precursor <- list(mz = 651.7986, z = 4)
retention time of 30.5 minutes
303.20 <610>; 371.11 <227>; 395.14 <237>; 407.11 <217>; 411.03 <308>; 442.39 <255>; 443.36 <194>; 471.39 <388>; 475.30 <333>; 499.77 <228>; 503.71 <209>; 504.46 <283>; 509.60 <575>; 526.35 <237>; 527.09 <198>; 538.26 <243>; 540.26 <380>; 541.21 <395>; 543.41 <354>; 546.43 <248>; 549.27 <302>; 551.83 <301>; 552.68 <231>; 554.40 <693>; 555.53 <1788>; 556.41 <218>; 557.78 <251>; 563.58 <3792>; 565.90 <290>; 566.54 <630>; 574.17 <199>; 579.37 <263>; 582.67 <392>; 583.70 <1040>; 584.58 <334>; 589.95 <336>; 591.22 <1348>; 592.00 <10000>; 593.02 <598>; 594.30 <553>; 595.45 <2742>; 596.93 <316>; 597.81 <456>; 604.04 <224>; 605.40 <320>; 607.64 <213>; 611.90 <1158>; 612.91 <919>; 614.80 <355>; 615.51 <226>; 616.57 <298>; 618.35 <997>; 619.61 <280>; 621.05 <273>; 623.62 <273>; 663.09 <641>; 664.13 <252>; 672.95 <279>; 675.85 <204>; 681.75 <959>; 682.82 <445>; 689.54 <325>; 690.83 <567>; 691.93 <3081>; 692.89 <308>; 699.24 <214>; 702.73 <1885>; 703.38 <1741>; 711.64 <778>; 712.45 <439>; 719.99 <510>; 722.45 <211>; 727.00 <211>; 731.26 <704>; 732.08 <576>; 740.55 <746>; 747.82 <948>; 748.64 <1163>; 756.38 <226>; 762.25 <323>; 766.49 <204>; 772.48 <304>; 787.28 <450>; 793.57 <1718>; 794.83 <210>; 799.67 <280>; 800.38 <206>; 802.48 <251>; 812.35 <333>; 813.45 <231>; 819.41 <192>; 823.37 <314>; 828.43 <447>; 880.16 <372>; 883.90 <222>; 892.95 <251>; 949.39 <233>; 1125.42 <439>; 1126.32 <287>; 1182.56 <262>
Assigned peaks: 303.20 = y2, 618.35 = y5, 812.35 = y6, 1182.56 = y10, 592.00 = y10 2+, 691.93 = y12 2+, 748.64 = y13 2+, 747.82 = y19 3+, 793.57 = y20 3+, 949.39 = b8, 611.90 = b10 2+, 702.73 = b12-H2O 2+, 555.53 = b15 3+ or b9 2+
Rank 1: LLHGHM[Oxidation]DEC[Carbamidomethyl]LTVPSGEH[Carbamidomethyl]GEEQR
Reliability: tentative
Precursor neutral mass: 2603.165 Da

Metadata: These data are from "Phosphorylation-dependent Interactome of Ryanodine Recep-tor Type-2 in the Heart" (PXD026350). Species of origin: Mus musculus. The protein sample was treated with trypsin for digestion. Spectra were recorded on LTQ Orbitrap Discovery using CID fragmentation. MS2 resolution: low (0.5 m/z tolerance).